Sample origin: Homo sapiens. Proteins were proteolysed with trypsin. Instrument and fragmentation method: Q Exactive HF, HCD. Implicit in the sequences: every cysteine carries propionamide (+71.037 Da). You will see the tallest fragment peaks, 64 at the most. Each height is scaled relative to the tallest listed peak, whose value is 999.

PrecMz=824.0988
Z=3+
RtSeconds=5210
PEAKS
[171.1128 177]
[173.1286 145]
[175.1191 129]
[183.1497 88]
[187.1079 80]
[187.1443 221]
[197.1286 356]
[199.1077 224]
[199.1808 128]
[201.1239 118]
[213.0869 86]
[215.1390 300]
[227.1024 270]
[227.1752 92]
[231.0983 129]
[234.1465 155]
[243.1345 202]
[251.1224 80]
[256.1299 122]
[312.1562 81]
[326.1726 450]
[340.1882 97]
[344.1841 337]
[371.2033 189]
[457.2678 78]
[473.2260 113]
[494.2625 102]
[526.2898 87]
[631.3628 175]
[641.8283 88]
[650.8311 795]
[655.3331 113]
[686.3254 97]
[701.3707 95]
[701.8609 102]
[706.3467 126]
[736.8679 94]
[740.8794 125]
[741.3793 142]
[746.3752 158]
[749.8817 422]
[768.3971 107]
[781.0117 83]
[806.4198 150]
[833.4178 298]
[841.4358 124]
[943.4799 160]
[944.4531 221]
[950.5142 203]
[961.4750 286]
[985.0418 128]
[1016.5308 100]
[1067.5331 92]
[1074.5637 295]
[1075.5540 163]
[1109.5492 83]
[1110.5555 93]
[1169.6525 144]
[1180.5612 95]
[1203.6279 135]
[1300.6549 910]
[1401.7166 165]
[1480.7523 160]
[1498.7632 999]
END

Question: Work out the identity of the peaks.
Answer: y2 +SK (234.1465), y3 +H (371.2033), y5 +FL (631.3628), y6 +D (746.3752), y7 +S (833.4178), y8 +Q (961.4750), y9 +I (1074.5637), y11 +PE (1300.6549), y11 2+ (650.8311), y12 +T (1401.7166), y13 +P (1498.7632), y13 2+ (749.8817), y14 2+ +L (806.4198), b2 +IT (215.1390), b3 +E (344.1841), b4 +L (457.2678), y8-H2O (943.4799), y8-NH3 (944.4531), y11-H2O 2+ (641.8283), y13-H2O (1480.7523), y13-H2O 2+ (740.8794), y13-NH3 2+ (741.3793), b2-H2O (197.1286), b3-H2O (326.1726), b6-H2O (655.3331), b8-H2O (841.4358), b20-NH3 2+ (1110.5555), a2 (187.1443), internal PT-CO (171.1128), internal SL-CO (173.1286), internal SV (187.1079), internal PT (199.1077), internal SL (201.1239), internal TE-H2O (213.0869), internal PE (227.1024), internal TE (231.0983), internal EL (243.1345), internal PEI (340.1882), internal TELE (473.2260)

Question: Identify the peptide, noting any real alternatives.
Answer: ITELESVSLPTPEIQSDFLHSK (0.99)

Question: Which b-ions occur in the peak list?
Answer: b2, b3 and b4.